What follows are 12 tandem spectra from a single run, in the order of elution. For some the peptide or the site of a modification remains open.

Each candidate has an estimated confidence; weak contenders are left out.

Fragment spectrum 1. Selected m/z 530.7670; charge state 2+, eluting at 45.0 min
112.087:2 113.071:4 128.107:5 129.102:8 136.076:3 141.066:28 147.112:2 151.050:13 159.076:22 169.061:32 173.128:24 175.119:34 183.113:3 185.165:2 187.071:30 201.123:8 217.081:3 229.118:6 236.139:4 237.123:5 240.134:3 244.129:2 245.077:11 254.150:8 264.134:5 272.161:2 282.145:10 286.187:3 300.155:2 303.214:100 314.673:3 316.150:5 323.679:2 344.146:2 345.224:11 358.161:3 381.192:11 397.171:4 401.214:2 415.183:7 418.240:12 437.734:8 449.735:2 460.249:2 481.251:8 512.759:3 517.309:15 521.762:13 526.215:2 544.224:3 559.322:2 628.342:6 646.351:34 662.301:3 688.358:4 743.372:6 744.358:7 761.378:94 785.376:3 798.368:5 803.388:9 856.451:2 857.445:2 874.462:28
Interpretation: [Acetyl]-GSIDEVDKR, probability 0.85
Molecular formula: C43H73N13O18 | Calculated mass: 1059.5197 Da | Bonds covered: 8 of 8 | Protein's organism: Homo sapiens | Order not shown by the fragments: none
Assignments:
112.087 2 imm. R-NH3
113.071 4 ?
128.107 5 ?
129.102 8 ?
136.076 3 ?
141.066 28 ?
147.112 2 ?
151.050 13 ?
159.076 22 a2
169.061 32 b2-H2O
173.128 24 SI-CO internal
175.119 34 y1
183.113 3 SI-H2O internal
185.165 2 ?
187.071 30 b2
201.123 8 SI internal
217.081 3 DE-CO internal
229.118 6 ID internal
236.139 4 ?
237.123 5 ?
240.134 3 ?
244.129 2 DK internal
245.077 11 DE internal
254.150 8 ?
264.134 5 ?
272.161 2 a3
282.145 10 b3-H2O
286.187 3 y2-NH3
300.155 2 b3
303.214 100 y2
314.673 3 y5-H2O++
316.150 5 SID internal
323.679 2 y5++
344.146 2 DEV internal
345.224 11 ?
358.161 3 IDE internal
381.192 11 y6++
397.171 4 b4-H2O
401.214 2 y3-NH3
415.183 7 b4
418.240 12 y3
437.734 8 y7++
449.735 2 ?
460.249 2 ?
481.251 8 y8++
512.759 3 ?
517.309 15 y4
521.762 13 prec-H2O++
526.215 2 b5-H2O
544.224 3 b5
559.322 2 ?
628.342 6 y5-H2O
646.351 34 y5
662.301 3 ?
688.358 4 ?
743.372 6 y6-H2O
744.358 7 y6-NH3
761.378 94 y6
785.376 3 ?
798.368 5 ?
803.388 9 ?
856.451 2 y7-H2O
857.445 2 ?
874.462 28 y7

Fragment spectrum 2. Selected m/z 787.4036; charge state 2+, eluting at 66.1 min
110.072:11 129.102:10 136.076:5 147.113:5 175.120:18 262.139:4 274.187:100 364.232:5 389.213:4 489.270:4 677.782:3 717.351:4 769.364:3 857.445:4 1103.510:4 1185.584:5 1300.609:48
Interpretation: LLHVAVSDVNDDVR + a sodium ion in place of a proton (+21.982 Da) (site open), probability 0.40
Assignments:
110.072 11 imm. H
129.102 10 ?
136.076 5 ?
147.113 5 ?
175.120 18 y1
262.139 4 ?
274.187 100 y2
364.232 5 b3
389.213 4 y3
489.270 4 ?
677.782 3 ?
717.351 4 y6
769.364 3 ?
857.445 4 b8
1103.510 4 ?
1185.584 5 b11
1300.609 48 b12

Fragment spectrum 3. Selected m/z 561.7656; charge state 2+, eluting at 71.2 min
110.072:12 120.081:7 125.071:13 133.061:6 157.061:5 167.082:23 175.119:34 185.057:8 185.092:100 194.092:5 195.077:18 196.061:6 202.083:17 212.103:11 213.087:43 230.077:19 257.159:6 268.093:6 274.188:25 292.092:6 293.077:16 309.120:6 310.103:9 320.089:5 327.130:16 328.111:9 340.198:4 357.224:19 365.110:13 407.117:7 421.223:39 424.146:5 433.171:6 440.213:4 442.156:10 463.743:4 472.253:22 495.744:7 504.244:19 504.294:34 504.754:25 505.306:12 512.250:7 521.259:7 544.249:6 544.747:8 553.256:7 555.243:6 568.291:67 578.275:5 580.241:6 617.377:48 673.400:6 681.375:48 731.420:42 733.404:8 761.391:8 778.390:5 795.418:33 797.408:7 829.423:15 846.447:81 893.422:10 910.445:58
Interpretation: DPN[Deamidated]NLFM[Oxidation]VR, probability 0.95
Molecular formula: C48H75N13O16S | Calculated mass: 1121.5175 Da | Bonds covered: 7 of 8 | Protein's organism: Homo sapiens | Order not shown by the fragments: D1-P2
Assignments:
110.072 12 ?
120.081 7 imm. F
125.071 13 ?
133.061 6 ?
157.061 5 ?
167.082 23 ?
175.119 34 y1
185.057 8 ?
185.092 100 a2
194.092 5 ?
195.077 18 b2-H2O
196.061 6 ?
202.083 17 N[Deamidated]N-CO internal
212.103 11 ?
213.087 43 b2
230.077 19 N[Deamidated]N internal
257.159 6 y2-NH3
268.093 6 ?
274.188 25 y2
292.092 6 ?
293.077 16 ?
309.120 6 ?
310.103 9 b3-H2O
320.089 5 ?
327.130 16 PN[Deamidated]N internal
328.111 9 b3
340.198 4 ?
357.224 19 y3-CH4SO
365.110 13 ?
407.117 7 ?
421.223 39 y3
424.146 5 b4-H2O
433.171 6 ?
440.213 4 PN[Deamidated]NL internal
442.156 10 b4
463.743 4 ?
472.253 22 ?
495.744 7 y8-NH3++
504.244 19 ?
504.294 34 y4-CH4SO
504.754 25 ?
505.306 12 ?
512.250 7 ?
521.259 7 ?
544.249 6 ?
544.747 8 ?
553.256 7 prec-NH3++
555.243 6 b5
568.291 67 y4
578.275 5 ?
580.241 6 ?
617.377 48 y5-CH4SO
673.400 6 ?
681.375 48 y5
731.420 42 y6-CH4SO
733.404 8 ?
761.391 8 ?
778.390 5 y6-NH3
795.418 33 y6
797.408 7 ?
829.423 15 ?
846.447 81 y7-CH4SO
893.422 10 y7-NH3
910.445 58 y7

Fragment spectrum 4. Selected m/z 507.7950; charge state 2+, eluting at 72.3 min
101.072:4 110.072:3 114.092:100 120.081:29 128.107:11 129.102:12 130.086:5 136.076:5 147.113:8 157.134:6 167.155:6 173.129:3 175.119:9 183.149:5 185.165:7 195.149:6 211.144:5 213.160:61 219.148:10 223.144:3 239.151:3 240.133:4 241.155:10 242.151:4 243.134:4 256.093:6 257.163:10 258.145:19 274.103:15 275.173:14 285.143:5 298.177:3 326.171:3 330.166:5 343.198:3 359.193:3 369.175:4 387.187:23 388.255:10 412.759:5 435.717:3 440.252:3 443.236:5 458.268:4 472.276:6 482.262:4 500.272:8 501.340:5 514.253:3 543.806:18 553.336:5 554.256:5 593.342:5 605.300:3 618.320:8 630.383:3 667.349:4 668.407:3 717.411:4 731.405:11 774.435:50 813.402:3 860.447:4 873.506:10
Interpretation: [Acetyl]-VVGSELIQK, probability 0.85
Molecular formula: C45H79N11O15 | Calculated mass: 1013.5757 Da | Bonds covered: 8 of 8 | Protein's organism: Homo sapiens | Order not shown by the fragments: none
Assignments:
101.072 4 imm. Q
110.072 3 ?
114.092 100 a1
120.081 29 ?
128.107 11 ?
129.102 12 y1-H2O
130.086 5 y1-NH3
136.076 5 ?
147.113 8 y1
157.134 6 ?
167.155 6 ?
173.129 3 ?
175.119 9 ?
183.149 5 ?
185.165 7 ?
195.149 6 ?
211.144 5 ?
213.160 61 a2
219.148 10 ?
223.144 3 b2-H2O
239.151 3 ?
240.133 4 ?
241.155 10 b2
242.151 4 IQ internal
243.134 4 EL internal
256.093 6 GSE-H2O internal
257.163 10 y2-H2O
258.145 19 y2-NH3
274.103 15 GSE internal
275.173 14 y2
285.143 5 ?
298.177 3 b3
326.171 3 ?
330.166 5 SEL internal
343.198 3 ?
359.193 3 ?
369.175 4 ?
387.187 23 GSEL internal
388.255 10 y3
412.759 5 ?
435.717 3 ?
440.252 3 ?
443.236 5 ?
458.268 4 ?
472.276 6 ?
482.262 4 ?
500.272 8 ?
501.340 5 y4
514.253 3 b5
543.806 18 ?
553.336 5 ?
554.256 5 ?
593.342 5 ?
605.300 3 ?
618.320 8 ?
630.383 3 y5
667.349 4 ?
668.407 3 ?
717.411 4 y6
731.405 11 ?
774.435 50 y7
813.402 3 ?
860.447 4 ?
873.506 10 y8

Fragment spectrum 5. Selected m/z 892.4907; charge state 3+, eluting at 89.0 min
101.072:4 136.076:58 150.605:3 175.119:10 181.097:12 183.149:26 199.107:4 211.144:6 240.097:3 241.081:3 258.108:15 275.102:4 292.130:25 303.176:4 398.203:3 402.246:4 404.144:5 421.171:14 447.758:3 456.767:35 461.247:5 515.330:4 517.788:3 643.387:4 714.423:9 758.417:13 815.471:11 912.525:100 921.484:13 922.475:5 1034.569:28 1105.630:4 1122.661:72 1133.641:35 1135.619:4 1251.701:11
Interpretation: [Delta:H(2)C(2)]-KLAQQYYLVYQEPIPTAQLVQR, probability 0.85
Calculated mass: 2674.4483 Da | Bonds covered: 14 of 21 | Protein's organism: Homo sapiens | Order not shown by the fragments: K1-Y6, Y10-Q11, P13-I14
Assignments:
101.072 4 imm. Q
136.076 58 imm. Y
150.605 3 ?
175.119 10 y1
181.097 12 PT-H2O internal
183.149 26 PI-CO internal
199.107 4 PT internal
211.144 6 PI internal
240.097 3 QE-H2O internal
241.081 3 ?
258.108 15 QE internal
275.102 4 ?
292.130 25 QY internal
303.176 4 y2
398.203 3 PTAQ internal
402.246 4 y3
404.144 5 ?
421.171 14 YQE internal
447.758 3 y8-H2O++
456.767 35 y8++
461.247 5 b7++
515.330 4 y4
517.788 3 b8++
643.387 4 y5
714.423 9 y6
758.417 13 b6
815.471 11 y7
912.525 100 y8
921.484 13 b7
922.475 5 b15-NH3++
1034.569 28 b8
1105.630 4 y10-NH3
1122.661 72 y10
1133.641 35 b9
1135.619 4 ?
1251.701 11 y11

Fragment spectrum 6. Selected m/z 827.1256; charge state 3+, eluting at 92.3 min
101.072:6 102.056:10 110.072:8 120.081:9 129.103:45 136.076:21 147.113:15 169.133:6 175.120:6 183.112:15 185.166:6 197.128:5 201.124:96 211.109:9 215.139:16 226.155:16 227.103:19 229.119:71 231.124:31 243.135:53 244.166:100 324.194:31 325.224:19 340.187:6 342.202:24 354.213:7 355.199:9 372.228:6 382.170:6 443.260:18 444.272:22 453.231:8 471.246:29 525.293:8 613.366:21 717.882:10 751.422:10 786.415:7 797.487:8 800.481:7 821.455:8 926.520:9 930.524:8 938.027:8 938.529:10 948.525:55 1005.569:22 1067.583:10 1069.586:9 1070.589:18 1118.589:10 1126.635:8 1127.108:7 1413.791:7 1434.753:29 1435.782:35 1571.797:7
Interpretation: EVIELPVKHPELFEALGIAQPK, carrying a sodium ion in place of a proton (+21.982 Da) at an undetermined site, probability 0.90
Protein's organism: Homo sapiens
Assignments:
101.072 6 imm. Q
102.056 10 a1
110.072 8 imm. H
120.081 9 imm. F
129.103 45 y1-H2O
136.076 21 ?
147.113 15 y1
169.133 6 PV-CO internal
175.120 6 ?
183.112 15 ?
185.166 6 ?
197.128 5 PV internal
201.124 96 a2
211.109 9 b2-H2O
215.139 16 IE-CO internal
226.155 16 y2-H2O
227.103 19 PE internal
229.119 71 b2
231.124 31 ?
243.135 53 IE internal
244.166 100 y2
324.194 31 b3-H2O
325.224 19 PVK internal
340.187 6 ELP internal
342.202 24 b3
354.213 7 y3-H2O
355.199 9 y3-NH3
372.228 6 y3
382.170 6 ?
443.260 18 y4
444.272 22 ?
453.231 8 b4-H2O
471.246 29 b4
525.293 8 ?
613.366 21 y6
717.882 10 y13++
751.422 10 ?
786.415 7 y14++
797.487 8 y8
800.481 7 ?
821.455 8 prec-NH3+++
926.520 9 ?
930.524 8 ?
938.027 8 ?
938.529 10 ?
948.525 55 y9
1005.569 22 ?
1067.583 10 ?
1069.586 9 y19++
1070.589 18 ?
1118.589 10 b20++
1126.635 8 ?
1127.108 7 ?
1413.791 7 ?
1434.753 29 y13
1435.782 35 ?
1571.797 7 y14

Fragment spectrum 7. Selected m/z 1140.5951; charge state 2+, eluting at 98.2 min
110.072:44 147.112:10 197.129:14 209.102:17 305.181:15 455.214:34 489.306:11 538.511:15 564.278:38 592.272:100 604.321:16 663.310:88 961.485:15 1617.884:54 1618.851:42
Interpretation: [Delta:H(2)C(2)]-VAEEHAPSIVFIDEIDAIGTK, probability 0.40
Assignments:
110.072 44 imm. H
147.112 10 y1
197.129 14 b2
209.102 17 HA internal
305.181 15 y3
455.214 34 b4
489.306 11 y5
538.511 15 ?
564.278 38 a5
592.272 100 b5
604.321 16 y6
663.310 88 b6
961.485 15 y9
1617.884 54 y15
1618.851 42 ?

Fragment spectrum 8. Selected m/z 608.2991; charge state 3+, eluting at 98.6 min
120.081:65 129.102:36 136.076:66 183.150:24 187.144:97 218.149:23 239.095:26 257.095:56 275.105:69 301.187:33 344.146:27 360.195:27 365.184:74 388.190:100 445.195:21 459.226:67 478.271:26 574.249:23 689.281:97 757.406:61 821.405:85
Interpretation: [Acetyl]-MTLADDVTLDDLIM[Oxidation]AK, probability 0.90
Molecular formula: C77H131N17O29S2 | Calculated mass: 1821.8740 Da | Bonds covered: 9 of 15 | Protein's organism: Homo sapiens | Order not shown by the fragments: M1-T2, V7-L9, D10-L12, A15-K16
Assignments:
120.081 65 ?
129.102 36 y1-H2O
136.076 66 ?
183.150 24 ?
187.144 97 ?
218.149 23 y2
239.095 26 ?
257.095 56 b2-H2O
275.105 69 b2
301.187 33 y3-CH4SO
344.146 27 LDD internal
360.195 27 a3
365.184 74 y3
388.190 100 b3
445.195 21 ?
459.226 67 b4
478.271 26 y4
574.249 23 b5
689.281 97 b6
757.406 61 y7-CH4SO
821.405 85 y7

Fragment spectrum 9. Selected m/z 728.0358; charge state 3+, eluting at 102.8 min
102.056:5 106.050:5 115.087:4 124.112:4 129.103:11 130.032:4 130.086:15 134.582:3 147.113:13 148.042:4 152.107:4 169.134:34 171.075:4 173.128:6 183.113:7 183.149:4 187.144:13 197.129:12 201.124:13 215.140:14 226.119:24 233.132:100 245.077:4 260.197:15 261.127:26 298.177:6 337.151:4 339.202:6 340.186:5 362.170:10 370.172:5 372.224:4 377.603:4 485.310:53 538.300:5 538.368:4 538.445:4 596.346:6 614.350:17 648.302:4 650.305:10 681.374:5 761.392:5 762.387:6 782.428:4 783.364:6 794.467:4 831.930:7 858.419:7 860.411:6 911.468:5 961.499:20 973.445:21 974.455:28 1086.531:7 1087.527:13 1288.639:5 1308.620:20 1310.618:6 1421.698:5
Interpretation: no peptide assigned

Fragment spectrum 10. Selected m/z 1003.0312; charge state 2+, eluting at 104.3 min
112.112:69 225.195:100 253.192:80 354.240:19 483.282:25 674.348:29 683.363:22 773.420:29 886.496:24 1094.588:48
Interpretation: [Delta:H(2)C(2)]-ILTEAEIDAHLVALAERD, probability 0.40
Assignments:
112.112 69 a1
225.195 100 a2
253.192 80 b2
354.240 19 b3
483.282 25 b4
674.348 29 y6
683.363 22 b6
773.420 29 y7
886.496 24 y8
1094.588 48 y10

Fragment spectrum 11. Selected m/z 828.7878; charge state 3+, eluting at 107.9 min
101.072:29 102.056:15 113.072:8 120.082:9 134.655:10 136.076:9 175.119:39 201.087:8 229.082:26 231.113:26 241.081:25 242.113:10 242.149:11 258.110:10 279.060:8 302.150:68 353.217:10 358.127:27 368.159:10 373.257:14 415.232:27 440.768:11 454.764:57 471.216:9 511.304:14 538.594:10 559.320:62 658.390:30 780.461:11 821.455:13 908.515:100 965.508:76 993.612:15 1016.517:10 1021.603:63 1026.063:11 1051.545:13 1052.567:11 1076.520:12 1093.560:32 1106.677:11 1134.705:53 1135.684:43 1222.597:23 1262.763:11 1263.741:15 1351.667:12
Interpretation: [Delta:H(2)C(2)]-LLREELQLLQEQGSYVGEVVR, probability 0.60
Assignments:
101.072 29 imm. Q
102.056 15 imm. E
113.072 8 ?
120.082 9 ?
134.655 10 ?
136.076 9 imm. Y
175.119 39 y1
201.087 8 ?
229.082 26 ?
231.113 26 ?
241.081 25 ?
242.113 10 ?
242.149 11 LQ internal
258.110 10 QE internal
279.060 8 ?
302.150 68 ?
353.217 10 ?
358.127 27 ?
368.159 10 ?
373.257 14 y3
415.232 27 ?
440.768 11 ?
454.764 57 b7++
471.216 9 ?
511.304 14 b8++
538.594 10 ?
559.320 62 y5
658.390 30 y6
780.461 11 b6
821.455 13 y7
908.515 100 b7
965.508 76 y9
993.612 15 a8
1016.517 10 ?
1021.603 63 b8
1026.063 11 ?
1051.545 13 ?
1052.567 11 ?
1076.520 12 y10-NH3
1093.560 32 y10
1106.677 11 ?
1134.705 53 b9
1135.684 43 ?
1222.597 23 y11
1262.763 11 b10
1263.741 15 ?
1351.667 12 ?

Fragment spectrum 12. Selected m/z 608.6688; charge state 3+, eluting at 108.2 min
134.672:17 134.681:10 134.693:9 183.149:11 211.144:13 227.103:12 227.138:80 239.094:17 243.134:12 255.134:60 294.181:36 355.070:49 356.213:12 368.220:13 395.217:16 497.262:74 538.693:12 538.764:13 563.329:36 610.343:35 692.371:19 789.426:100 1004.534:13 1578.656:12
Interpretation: [Delta:H(2)C(2)]-EVIELPLTNPELFQR, probability 0.90
Calculated mass: 1822.9829 Da | Bonds covered: 8 of 14 | Protein's organism: Homo sapiens | Order not shown by the fragments: E1-V2, P6-L7, T8-N9, L12-R15
Assignments:
134.672 17 ?
134.681 10 ?
134.693 9 ?
183.149 11 LP-CO internal
211.144 13 LP internal
227.103 12 PE internal
227.138 80 a2
239.094 17 ?
243.134 12 IE internal
255.134 60 b2
294.181 36 ?
355.070 49 ?
356.213 12 ?
368.220 13 b3
395.217 16 y6++
497.262 74 b4
538.693 12 ?
538.764 13 ?
563.329 36 y4
610.343 35 b5
692.371 19 y5
789.426 100 y6
1004.534 13 y8
1578.656 12 ?

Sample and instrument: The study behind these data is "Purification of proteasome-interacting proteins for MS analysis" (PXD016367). Species: Homo sapiens. The study screens for proteins that interact with the proteasome in human HCT116 cells. Cells with an endogenous PSMD6-EGFP-3xFLAG knock-in and untagged wild-type cells were formaldehyde cross-linked, and proteasome complexes were affinity-purified with anti-FLAG beads for LC-MS/MS, with wild type as the background control. Formaldehyde cross-linking, lysis with bortezomib, anti-FLAG agarose pull-down, 3xFLAG peptide elution, decrosslinking in LDS buffer, short SDS-PAGE, in-gel trypsin digestion, LC-MS/MS on Q Exactive. Experimental condition: strain: HCT116; material: cells; genotype: PSMD6-EGFP-3xFLAG knock-in (homozygous); treatment: formaldehyde cross-linking 0.2%; extract: anti-FLAG pull-down, FLAG peptide elution. The peptides result from digestion with trypsin. Spectra were acquired by HCD fragmentation; the instrument was Q Exactive.